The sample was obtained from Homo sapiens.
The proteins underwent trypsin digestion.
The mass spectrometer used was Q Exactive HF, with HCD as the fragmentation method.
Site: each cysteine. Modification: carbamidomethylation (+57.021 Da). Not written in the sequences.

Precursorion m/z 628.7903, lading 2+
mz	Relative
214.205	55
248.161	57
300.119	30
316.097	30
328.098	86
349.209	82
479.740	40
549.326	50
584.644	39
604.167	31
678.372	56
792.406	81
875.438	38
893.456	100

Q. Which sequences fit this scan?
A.
#1 ESM(ox)TNEK(lac)TTK, 90%

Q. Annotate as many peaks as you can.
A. y2 = 248.161, b3-CH4SO = 300.119, y3 = 349.209, y4 = 549.326, y5 = 678.372, y6 = 792.406, y7-H2O = 875.438, y7 = 893.456

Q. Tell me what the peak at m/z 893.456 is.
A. The m/z 893.456 peak is y7, meaning the last 7 residues (TNEKTTK), charge 1+.